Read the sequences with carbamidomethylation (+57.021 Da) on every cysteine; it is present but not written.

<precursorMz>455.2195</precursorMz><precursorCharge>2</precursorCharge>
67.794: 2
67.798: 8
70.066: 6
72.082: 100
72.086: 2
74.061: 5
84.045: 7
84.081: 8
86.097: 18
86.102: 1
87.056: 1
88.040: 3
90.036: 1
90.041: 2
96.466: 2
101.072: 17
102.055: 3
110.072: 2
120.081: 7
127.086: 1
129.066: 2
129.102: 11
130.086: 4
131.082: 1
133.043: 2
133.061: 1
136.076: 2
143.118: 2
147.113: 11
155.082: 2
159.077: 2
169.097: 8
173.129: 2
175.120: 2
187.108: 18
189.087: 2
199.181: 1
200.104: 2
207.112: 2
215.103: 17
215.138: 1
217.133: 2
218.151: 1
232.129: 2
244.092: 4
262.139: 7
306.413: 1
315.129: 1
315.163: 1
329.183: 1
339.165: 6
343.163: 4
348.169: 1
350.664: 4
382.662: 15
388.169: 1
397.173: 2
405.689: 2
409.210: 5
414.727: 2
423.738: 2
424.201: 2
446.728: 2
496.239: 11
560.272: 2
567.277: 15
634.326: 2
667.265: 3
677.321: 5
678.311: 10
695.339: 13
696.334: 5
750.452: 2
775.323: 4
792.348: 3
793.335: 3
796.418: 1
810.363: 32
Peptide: VDQASFDK (0.99)
Precursor mass error: +0.5 ppm
Explained intensity: 71%
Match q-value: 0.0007
Source protein: 39S ribosomal protein L28, mitochondrial (WBGene00106943, A0A2A6D0H0)
Location: 139-146
Organism: Pristionchus pacificus
Measured neutral mass: 908.424 Da
Peak identities: y1 = 147.113, y2 = 262.139, y3 = 409.210, y4 = 496.239, y5 = 567.277, y6 = 695.339, y6 2+ = 348.169, y7 = 810.363, y7 2+ = 405.689, b2 = 215.103, b3 = 343.163, y1-H2O = 129.102, y1-NH3 = 130.086, y6-H2O = 677.321, y6-NH3 = 678.311, y6-H2O 2+ = 339.165, y7-H2O = 792.348, y7-NH3 = 793.335, b4-NH3 = 397.173, a2 = 187.108, a3 = 315.163, int AS-CO = 131.082, int AS = 159.077, int QA = 200.104, int DQ = 244.092, int DQA = 315.129, imm. V = 72.082, imm. Q-NH3 = 84.045, imm. K-NH3 = 84.081, imm. D = 88.040, imm. Q = 101.072, imm. F = 120.081

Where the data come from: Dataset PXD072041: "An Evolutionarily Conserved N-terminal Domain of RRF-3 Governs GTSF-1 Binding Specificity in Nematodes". Species listed for the study: Caenorhabditis briggsae and Pristionchus pacificus. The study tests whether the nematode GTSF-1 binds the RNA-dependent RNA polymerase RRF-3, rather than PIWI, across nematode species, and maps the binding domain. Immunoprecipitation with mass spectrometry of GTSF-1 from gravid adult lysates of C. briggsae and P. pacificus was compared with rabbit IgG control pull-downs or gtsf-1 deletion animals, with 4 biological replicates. Conditions of this sample: material: whole animals (gravid adults); genotype: wild type; treatment: IgG control (rabbit IgG); time: adult; extract: immunoprecipitation. The proteins had been digested by trypsin. Setup: Q Exactive Plus, HCD.